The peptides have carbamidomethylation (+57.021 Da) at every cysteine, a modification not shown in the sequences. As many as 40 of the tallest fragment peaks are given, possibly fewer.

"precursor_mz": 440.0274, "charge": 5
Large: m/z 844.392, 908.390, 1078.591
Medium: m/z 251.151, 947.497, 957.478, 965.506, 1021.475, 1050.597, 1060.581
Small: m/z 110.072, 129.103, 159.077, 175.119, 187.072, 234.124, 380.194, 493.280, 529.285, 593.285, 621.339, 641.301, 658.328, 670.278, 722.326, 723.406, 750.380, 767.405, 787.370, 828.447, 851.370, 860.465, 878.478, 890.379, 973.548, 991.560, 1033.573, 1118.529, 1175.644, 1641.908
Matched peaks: [(175.12, "y1+ +R"), (593.29, "y4+ +M[Oxidation]RD"), (722.33, "y5+ +E"), (851.37, "y6+ +E"), (908.39, "y7+ +G"), (1021.48, "y8+ +L"), (1118.53, "y9+ +P"), (251.15, "b2+ +LH"), (380.19, "b3+ +E"), (493.28, "b4+ +L"), (621.34, "b5+ +Q"), (750.38, "b6+ +E"), (878.48, "b7+ +K"), (991.56, "b8+ +L"), (1078.59, "b9+ +S"), (1175.64, "b10+ +P"), (529.29, "y4-CH4SO+"), (658.33, "y5-CH4SO+"), (787.37, "y6-CH4SO+"), (844.39, "y7-CH4SO+"), (890.38, "y7-H2O+"), (957.48, "y8-CH4SO+"), (860.47, "b7-H2O+"), (973.55, "b8-H2O+"), (1060.58, "b9-H2O+"), (1050.60, "a9+"), (159.08, "int(GE-CO)"), (187.07, "int(GE)"), (110.07, "immonium H")]
Assignment: LHELQEKLSPLGEEM[Oxidation]RDR (confidence 99%)
Theoretical neutral mass: 2195.1005 Da
Share of listed intensity explained: 89%
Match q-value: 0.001
From protein: Apolipoprotein A-I (APOA1, P02647)
Species: Homo sapiens
Neutral mass: 2195.101 Da
Order not fixed by the main ion series: L1-H2, M15-D17

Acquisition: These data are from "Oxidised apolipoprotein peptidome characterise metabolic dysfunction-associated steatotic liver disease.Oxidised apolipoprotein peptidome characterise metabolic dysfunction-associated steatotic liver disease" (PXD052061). This one is from Homo sapiens. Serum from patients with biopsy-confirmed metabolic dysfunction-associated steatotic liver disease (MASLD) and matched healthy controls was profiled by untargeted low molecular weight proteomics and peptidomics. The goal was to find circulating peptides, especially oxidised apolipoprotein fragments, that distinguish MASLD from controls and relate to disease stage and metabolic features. The sample: material: serum. No protease step here; the peptides were measured undigested. These spectra were measured on Q Exactive.